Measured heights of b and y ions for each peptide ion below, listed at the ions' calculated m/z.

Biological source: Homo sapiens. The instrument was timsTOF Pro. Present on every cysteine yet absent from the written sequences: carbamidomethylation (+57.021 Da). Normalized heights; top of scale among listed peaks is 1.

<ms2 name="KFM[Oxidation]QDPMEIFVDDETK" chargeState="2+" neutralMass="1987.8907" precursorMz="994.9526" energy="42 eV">
<peakList>
  <pt mz="248.160" rel_int="0.483" assignment="y2"/>
  <pt mz="377.203" rel_int="0.371" assignment="y3"/>
  <pt mz="423.206" rel_int="0.422" assignment="b3"/>
  <pt mz="492.230" rel_int="0.224" assignment="y4"/>
  <pt mz="551.265" rel_int="0.491" assignment="b4"/>
  <pt mz="607.257" rel_int="0.569" assignment="y5"/>
  <pt mz="666.292" rel_int="0.715" assignment="b5"/>
  <pt mz="706.325" rel_int="0.371" assignment="y6"/>
  <pt mz="763.344" rel_int="1.000" assignment="b6"/>
  <pt mz="853.394" rel_int="0.414" assignment="y7"/>
  <pt mz="966.478" rel_int="0.276" assignment="y8"/>
  <pt mz="1023.427" rel_int="0.336" assignment="b8"/>
  <pt mz="1095.521" rel_int="0.103" assignment="y9"/>
  <pt mz="1136.511" rel_int="0.371" assignment="b9"/>
  <pt mz="1323.614" rel_int="0.483" assignment="y11"/>
  <pt mz="1382.648" rel_int="0.457" assignment="b11"/>
  <pt mz="1497.675" rel_int="0.198" assignment="b12"/>
  <pt mz="1612.702" rel_int="0.241" assignment="b13"/>
</peakList>
</ms2>

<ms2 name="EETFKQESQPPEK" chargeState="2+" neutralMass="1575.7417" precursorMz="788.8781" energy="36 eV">
<peakList>
  <pt mz="276.155" rel_int="0.151" assignment="y2"/>
  <pt mz="360.140" rel_int="0.140" assignment="b3"/>
  <pt mz="373.208" rel_int="0.258" assignment="y3"/>
  <pt mz="470.261" rel_int="1.000" assignment="y4"/>
  <pt mz="507.209" rel_int="0.159" assignment="b4"/>
  <pt mz="598.320" rel_int="0.238" assignment="y5"/>
  <pt mz="635.304" rel_int="0.115" assignment="b5"/>
  <pt mz="685.352" rel_int="0.301" assignment="y6"/>
  <pt mz="763.362" rel_int="0.099" assignment="b6"/>
  <pt mz="814.394" rel_int="0.066" assignment="y7"/>
  <pt mz="892.405" rel_int="0.151" assignment="b7"/>
  <pt mz="942.453" rel_int="0.060" assignment="y8"/>
  <pt mz="1070.548" rel_int="0.208" assignment="y9"/>
  <pt mz="1107.495" rel_int="0.118" assignment="b9"/>
  <pt mz="1204.548" rel_int="0.178" assignment="b10"/>
  <pt mz="1217.616" rel_int="0.148" assignment="y10"/>
</peakList>
</ms2>

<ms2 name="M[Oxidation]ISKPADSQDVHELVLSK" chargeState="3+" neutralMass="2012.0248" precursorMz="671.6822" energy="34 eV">
<peakList>
  <pt mz="234.145" rel_int="0.629" assignment="y2"/>
  <pt mz="261.127" rel_int="0.307" assignment="b2"/>
  <pt mz="347.229" rel_int="0.378" assignment="y3"/>
  <pt mz="348.159" rel_int="0.467" assignment="b3"/>
  <pt mz="380.189" rel_int="0.126" assignment="b7++"/>
  <pt mz="413.245" rel_int="0.652" assignment="y7++"/>
  <pt mz="446.297" rel_int="0.393" assignment="y4"/>
  <pt mz="462.779" rel_int="0.418" assignment="y8++"/>
  <pt mz="476.254" rel_int="0.148" assignment="b4"/>
  <pt mz="487.734" rel_int="0.270" assignment="b9++"/>
  <pt mz="520.293" rel_int="0.300" assignment="y9++"/>
  <pt mz="545.248" rel_int="0.485" assignment="b10++"/>
  <pt mz="559.381" rel_int="0.307" assignment="y5"/>
  <pt mz="594.782" rel_int="0.278" assignment="b11++"/>
  <pt mz="627.838" rel_int="0.578" assignment="y11++"/>
  <pt mz="644.344" rel_int="0.615" assignment="b6"/>
  <pt mz="663.311" rel_int="0.152" assignment="b12++"/>
  <pt mz="685.352" rel_int="0.182" assignment="y12++"/>
  <pt mz="688.424" rel_int="0.448" assignment="y6"/>
  <pt mz="720.870" rel_int="0.330" assignment="y13++"/>
  <pt mz="727.833" rel_int="0.729" assignment="b13++"/>
  <pt mz="759.371" rel_int="0.270" assignment="b7"/>
  <pt mz="769.396" rel_int="1.000" assignment="y14++"/>
  <pt mz="784.375" rel_int="0.322" assignment="b14++"/>
  <pt mz="825.483" rel_int="0.574" assignment="y7"/>
  <pt mz="833.444" rel_int="0.319" assignment="y15++"/>
  <pt mz="833.909" rel_int="0.307" assignment="b15++"/>
  <pt mz="846.403" rel_int="0.241" assignment="b8"/>
  <pt mz="876.960" rel_int="0.459" assignment="y16++"/>
  <pt mz="890.451" rel_int="0.300" assignment="b16++"/>
  <pt mz="924.551" rel_int="0.163" assignment="y8"/>
  <pt mz="933.502" rel_int="0.170" assignment="y17++"/>
  <pt mz="974.461" rel_int="0.174" assignment="b9"/>
  <pt mz="1039.578" rel_int="0.141" assignment="y9"/>
  <pt mz="1089.488" rel_int="0.567" assignment="b10"/>
  <pt mz="1167.637" rel_int="0.126" assignment="y10"/>
  <pt mz="1188.557" rel_int="0.222" assignment="b11"/>
  <pt mz="1254.669" rel_int="0.104" assignment="y11"/>
  <pt mz="1369.696" rel_int="0.074" assignment="y12"/>
  <pt mz="1440.733" rel_int="0.126" assignment="y13"/>
</peakList>
</ms2>

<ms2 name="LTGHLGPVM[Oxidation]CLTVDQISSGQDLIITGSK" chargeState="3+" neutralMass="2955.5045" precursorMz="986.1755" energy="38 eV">
<peakList>
  <pt mz="234.145" rel_int="0.323" assignment="y2"/>
  <pt mz="291.166" rel_int="0.442" assignment="y3"/>
  <pt mz="392.214" rel_int="1.000" assignment="y4"/>
  <pt mz="409.219" rel_int="0.341" assignment="b4"/>
  <pt mz="505.298" rel_int="0.290" assignment="y5"/>
  <pt mz="522.303" rel_int="0.244" assignment="b5"/>
  <pt mz="541.760" rel_int="0.295" assignment="b10++"/>
  <pt mz="559.806" rel_int="0.323" assignment="y11++"/>
  <pt mz="579.325" rel_int="0.226" assignment="b6"/>
  <pt mz="598.302" rel_int="0.456" assignment="b11++"/>
  <pt mz="618.382" rel_int="0.138" assignment="y6"/>
  <pt mz="648.826" rel_int="0.263" assignment="b12++"/>
  <pt mz="659.864" rel_int="0.221" assignment="y13++"/>
  <pt mz="698.360" rel_int="0.143" assignment="b13++"/>
  <pt mz="723.894" rel_int="0.189" assignment="y14++"/>
  <pt mz="731.466" rel_int="0.207" assignment="y7"/>
  <pt mz="755.873" rel_int="0.336" assignment="b14++"/>
  <pt mz="775.446" rel_int="0.092" assignment="b8"/>
  <pt mz="781.407" rel_int="0.240" assignment="y15++"/>
  <pt mz="819.903" rel_int="0.544" assignment="b15++"/>
  <pt mz="830.941" rel_int="0.212" assignment="y16++"/>
  <pt mz="846.493" rel_int="0.244" assignment="y8"/>
  <pt mz="876.445" rel_int="0.244" assignment="b16++"/>
  <pt mz="881.465" rel_int="0.235" assignment="y17++"/>
  <pt mz="919.961" rel_int="0.359" assignment="b17++"/>
  <pt mz="922.482" rel_int="0.212" assignment="b9"/>
  <pt mz="963.477" rel_int="0.217" assignment="b18++"/>
  <pt mz="974.552" rel_int="0.493" assignment="y9"/>
  <pt mz="1031.573" rel_int="0.332" assignment="y10"/>
  <pt mz="1082.512" rel_int="0.226" assignment="b10"/>
  <pt mz="1091.540" rel_int="0.235" assignment="y20++"/>
  <pt mz="1113.530" rel_int="0.111" assignment="b21++"/>
  <pt mz="1118.605" rel_int="0.217" assignment="y11"/>
  <pt mz="1170.072" rel_int="0.355" assignment="b22++"/>
  <pt mz="1195.596" rel_int="0.230" assignment="b11"/>
  <pt mz="1205.637" rel_int="0.530" assignment="y12"/>
  <pt mz="1226.614" rel_int="0.350" assignment="b23++"/>
  <pt mz="1274.653" rel_int="0.101" assignment="y24++"/>
  <pt mz="1283.156" rel_int="0.244" assignment="b24++"/>
  <pt mz="1318.721" rel_int="0.046" assignment="y13"/>
  <pt mz="1371.694" rel_int="0.124" assignment="y26++"/>
  <pt mz="1510.739" rel_int="0.240" assignment="b14"/>
</peakList>
</ms2>

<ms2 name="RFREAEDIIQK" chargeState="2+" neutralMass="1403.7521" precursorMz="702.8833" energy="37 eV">
<peakList>
  <pt mz="275.171" rel_int="0.443" assignment="y2"/>
  <pt mz="388.255" rel_int="0.544" assignment="y3"/>
  <pt mz="501.340" rel_int="0.848" assignment="y4"/>
  <pt mz="904.427" rel_int="0.329" assignment="b7"/>
  <pt mz="945.489" rel_int="0.456" assignment="y8"/>
  <pt mz="1017.511" rel_int="1.000" assignment="b8"/>
  <pt mz="1130.595" rel_int="0.304" assignment="b9"/>
  <pt mz="1258.654" rel_int="0.127" assignment="b10"/>
</peakList>
</ms2>

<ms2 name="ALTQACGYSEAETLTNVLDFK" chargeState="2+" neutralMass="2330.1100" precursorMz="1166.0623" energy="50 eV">
<peakList>
  <pt mz="294.181" rel_int="0.867" assignment="y2"/>
  <pt mz="409.208" rel_int="0.561" assignment="y3"/>
  <pt mz="414.235" rel_int="0.531" assignment="b4"/>
  <pt mz="485.272" rel_int="1.000" assignment="b5"/>
  <pt mz="522.292" rel_int="0.918" assignment="y4"/>
  <pt mz="621.361" rel_int="0.143" assignment="y5"/>
  <pt mz="645.302" rel_int="0.908" assignment="b6"/>
  <pt mz="702.324" rel_int="0.316" assignment="b7"/>
  <pt mz="735.404" rel_int="0.561" assignment="y6"/>
  <pt mz="836.451" rel_int="0.224" assignment="y7"/>
  <pt mz="865.387" rel_int="0.479" assignment="b8"/>
  <pt mz="949.535" rel_int="0.357" assignment="y8"/>
  <pt mz="952.419" rel_int="0.214" assignment="b9"/>
  <pt mz="1050.583" rel_int="0.204" assignment="y9"/>
  <pt mz="1081.462" rel_int="0.112" assignment="b10"/>
  <pt mz="1152.499" rel_int="0.561" assignment="b11"/>
  <pt mz="1179.626" rel_int="0.245" assignment="y10"/>
  <pt mz="1250.663" rel_int="0.428" assignment="y11"/>
  <pt mz="1379.705" rel_int="0.490" assignment="y12"/>
  <pt mz="1466.737" rel_int="0.224" assignment="y13"/>
</peakList>
</ms2>

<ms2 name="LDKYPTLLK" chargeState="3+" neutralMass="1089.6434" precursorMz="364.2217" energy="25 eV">
<peakList>
  <pt mz="229.118" rel_int="0.642" assignment="b2"/>
  <pt mz="260.197" rel_int="0.116" assignment="y2"/>
  <pt mz="286.194" rel_int="0.705" assignment="y5++"/>
  <pt mz="357.213" rel_int="0.674" assignment="b3"/>
  <pt mz="373.281" rel_int="0.337" assignment="y3"/>
  <pt mz="474.329" rel_int="0.642" assignment="y4"/>
  <pt mz="520.277" rel_int="1.000" assignment="b4"/>
  <pt mz="571.381" rel_int="0.463" assignment="y5"/>
  <pt mz="718.377" rel_int="0.579" assignment="b6"/>
  <pt mz="734.445" rel_int="0.463" assignment="y6"/>
</peakList>
</ms2>

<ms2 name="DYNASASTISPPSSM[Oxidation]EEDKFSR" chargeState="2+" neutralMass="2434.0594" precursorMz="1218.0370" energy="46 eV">
<peakList>
  <pt mz="393.140" rel_int="0.683" assignment="b3"/>
  <pt mz="409.219" rel_int="0.610" assignment="y3"/>
  <pt mz="464.178" rel_int="0.780" assignment="b4"/>
  <pt mz="537.314" rel_int="0.829" assignment="y4"/>
  <pt mz="622.247" rel_int="0.610" assignment="b6"/>
  <pt mz="652.341" rel_int="0.902" assignment="y5"/>
  <pt mz="709.279" rel_int="1.000" assignment="b7"/>
  <pt mz="810.326" rel_int="0.646" assignment="b8"/>
  <pt mz="1010.443" rel_int="0.634" assignment="b10"/>
  <pt mz="1328.579" rel_int="0.146" assignment="y11"/>
  <pt mz="1425.631" rel_int="0.780" assignment="y12"/>
  <pt mz="1625.748" rel_int="0.671" assignment="y14"/>
  <pt mz="1654.690" rel_int="0.573" assignment="b16"/>
</peakList>
</ms2>

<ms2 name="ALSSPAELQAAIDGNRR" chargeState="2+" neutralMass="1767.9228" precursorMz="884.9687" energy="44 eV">
<peakList>
  <pt mz="331.220" rel_int="0.496" assignment="y2"/>
  <pt mz="456.245" rel_int="0.471" assignment="b5"/>
  <pt mz="502.284" rel_int="1.000" assignment="y4"/>
  <pt mz="656.325" rel_int="0.613" assignment="b7"/>
  <pt mz="730.395" rel_int="0.420" assignment="y6"/>
  <pt mz="872.470" rel_int="0.370" assignment="y8"/>
  <pt mz="1039.542" rel_int="0.353" assignment="b11"/>
  <pt mz="1410.745" rel_int="0.302" assignment="y13"/>
</peakList>
</ms2>

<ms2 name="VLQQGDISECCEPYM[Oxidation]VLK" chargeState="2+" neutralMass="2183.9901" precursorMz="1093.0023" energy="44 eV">
<peakList>
  <pt mz="213.160" rel_int="1.000" assignment="b2"/>
  <pt mz="260.197" rel_int="0.625" assignment="y2"/>
  <pt mz="341.218" rel_int="0.836" assignment="b3"/>
  <pt mz="359.265" rel_int="0.856" assignment="y3"/>
  <pt mz="469.277" rel_int="0.471" assignment="b4"/>
  <pt mz="526.298" rel_int="0.442" assignment="b5"/>
  <pt mz="641.325" rel_int="0.096" assignment="b6"/>
  <pt mz="669.364" rel_int="0.240" assignment="y5"/>
  <pt mz="754.409" rel_int="0.769" assignment="b7"/>
  <pt mz="766.417" rel_int="0.414" assignment="y6"/>
  <pt mz="841.441" rel_int="0.221" assignment="b8"/>
  <pt mz="1055.490" rel_int="0.221" assignment="y8"/>
  <pt mz="1215.521" rel_int="0.212" assignment="y9"/>
  <pt mz="1431.595" rel_int="0.096" assignment="y11"/>
  <pt mz="1544.679" rel_int="0.289" assignment="y12"/>
</peakList>
</ms2>

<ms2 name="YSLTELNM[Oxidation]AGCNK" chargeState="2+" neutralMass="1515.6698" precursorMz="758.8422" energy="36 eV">
<peakList>
  <pt mz="251.103" rel_int="0.297" assignment="b2"/>
  <pt mz="261.156" rel_int="1.000" assignment="y2"/>
  <pt mz="421.186" rel_int="0.163" assignment="y3"/>
  <pt mz="465.234" rel_int="0.279" assignment="b4"/>
  <pt mz="478.208" rel_int="0.192" assignment="y4"/>
  <pt mz="549.245" rel_int="0.151" assignment="y5"/>
  <pt mz="594.277" rel_int="0.058" assignment="b5"/>
  <pt mz="696.280" rel_int="0.279" assignment="y6"/>
  <pt mz="707.361" rel_int="0.058" assignment="b6"/>
  <pt mz="810.323" rel_int="0.122" assignment="y7"/>
  <pt mz="821.404" rel_int="0.256" assignment="b7"/>
  <pt mz="923.407" rel_int="0.215" assignment="y8"/>
  <pt mz="968.439" rel_int="0.163" assignment="b8"/>
  <pt mz="1039.476" rel_int="0.494" assignment="b9"/>
  <pt mz="1052.450" rel_int="0.122" assignment="y9"/>
  <pt mz="1153.498" rel_int="0.233" assignment="y10"/>
  <pt mz="1266.582" rel_int="0.337" assignment="y11"/>
</peakList>
</ms2>

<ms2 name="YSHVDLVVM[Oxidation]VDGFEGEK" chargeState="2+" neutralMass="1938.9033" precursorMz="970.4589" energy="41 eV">
<peakList>
  <pt mz="333.177" rel_int="1.000" assignment="y3"/>
  <pt mz="388.162" rel_int="0.478" assignment="b3"/>
  <pt mz="487.230" rel_int="0.272" assignment="b4"/>
  <pt mz="602.257" rel_int="0.870" assignment="b5"/>
  <pt mz="666.309" rel_int="0.598" assignment="y6"/>
  <pt mz="715.341" rel_int="0.522" assignment="b6"/>
  <pt mz="781.336" rel_int="0.783" assignment="y7"/>
  <pt mz="814.409" rel_int="0.457" assignment="b7"/>
  <pt mz="913.478" rel_int="0.750" assignment="b8"/>
  <pt mz="1126.509" rel_int="0.413" assignment="y10"/>
</peakList>
</ms2>